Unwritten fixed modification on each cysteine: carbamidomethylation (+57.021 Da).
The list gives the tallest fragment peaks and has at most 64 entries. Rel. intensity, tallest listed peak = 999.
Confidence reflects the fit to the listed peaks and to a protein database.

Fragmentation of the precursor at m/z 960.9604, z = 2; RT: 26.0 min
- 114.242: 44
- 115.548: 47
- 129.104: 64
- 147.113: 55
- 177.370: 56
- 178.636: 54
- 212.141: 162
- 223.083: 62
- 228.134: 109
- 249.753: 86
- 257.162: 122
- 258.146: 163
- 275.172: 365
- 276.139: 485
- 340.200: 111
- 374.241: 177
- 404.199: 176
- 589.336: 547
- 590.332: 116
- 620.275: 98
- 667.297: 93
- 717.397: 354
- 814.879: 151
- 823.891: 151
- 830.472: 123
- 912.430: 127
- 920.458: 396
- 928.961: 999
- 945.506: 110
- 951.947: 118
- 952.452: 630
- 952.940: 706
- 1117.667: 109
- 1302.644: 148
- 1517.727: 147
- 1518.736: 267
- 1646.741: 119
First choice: M(ox)KQSEENNNLQSQVQK (0.99)
Mods: oxidation on M1
Precursor error: +2.9 ppm
Intensity explained: 73%
Backbone bonds with an ion: 9 of 15
Measured neutral mass: 1919.906 Da
Fragment annotation:
y1 +K	147.11
y2 +Q	275.17
y3 +V	374.24
y5 +SQ	589.34
y6 +Q	717.40
y7 +L	830.47
y13	1517.73
b2 +M(ox)K	276.14
b3 +Q	404.20
b5 +SE	620.28
b14	1646.74
b14 2+	823.89
y1-H2O	129.10
y2-H2O	257.16
y2-NH3	258.15
b2-CH4SO	212.14
b3-CH4SO	340.20
b14-H2O 2+	814.88
precursor-CH4SO 2+	928.96
precursor-H2O 2+	951.95
precursor-NH3 2+	952.45
internal NL	228.13
y13 isotope	1518.74

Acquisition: Species sampled: Homo sapiens. Which fragmentation method? HCD.